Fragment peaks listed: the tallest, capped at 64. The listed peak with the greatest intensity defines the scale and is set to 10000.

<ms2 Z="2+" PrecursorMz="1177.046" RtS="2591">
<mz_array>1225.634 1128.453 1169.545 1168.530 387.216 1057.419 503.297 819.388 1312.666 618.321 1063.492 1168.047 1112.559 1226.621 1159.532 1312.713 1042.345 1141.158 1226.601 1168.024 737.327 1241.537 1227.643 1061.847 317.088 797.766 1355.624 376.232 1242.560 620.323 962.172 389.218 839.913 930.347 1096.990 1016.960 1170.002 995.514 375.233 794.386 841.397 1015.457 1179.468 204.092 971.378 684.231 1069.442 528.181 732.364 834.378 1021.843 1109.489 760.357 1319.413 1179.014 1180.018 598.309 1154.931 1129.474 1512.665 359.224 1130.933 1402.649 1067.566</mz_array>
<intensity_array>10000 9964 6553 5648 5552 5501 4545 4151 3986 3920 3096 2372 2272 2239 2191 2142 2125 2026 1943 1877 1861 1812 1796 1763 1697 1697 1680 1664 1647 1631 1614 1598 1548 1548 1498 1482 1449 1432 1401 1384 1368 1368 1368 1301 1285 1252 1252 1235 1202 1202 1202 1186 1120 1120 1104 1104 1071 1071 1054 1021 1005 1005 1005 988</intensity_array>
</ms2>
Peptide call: MVRPNQDGTLIASC[+47.9847]SNDQTVR
Confidence: 85%
Also possible: -
Modifications: trioxidation on C14; Bonds covered: 11 of 20; Protein: Platelet-activating factor acetylhydrolase IB subunit beta (PAFAH1B1, P43034); Taxon: Homo sapiens
Peak annotations:
359.224	a3+
375.233	y3+
387.216	b3+
503.297	y4+
598.309	b5+
618.321	y5+
732.364	y6+
819.388	y7+
841.397	b7+
1057.419	y9+
1112.559	b10+
1128.453	y10+
1168.047	p-H2O++
1168.530	p-NH3++
1225.634	b11+
1241.537	y11+

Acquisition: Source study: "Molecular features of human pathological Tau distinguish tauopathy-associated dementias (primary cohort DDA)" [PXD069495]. Sample organism: Homo sapiens. Recorded for this sample: material: cerebral cortex; clinical group: chronic traumatic encephalopathy; extract: sarkosyl-insoluble fraction. Digested with trypsin. The instrument used was timsTOF Pro.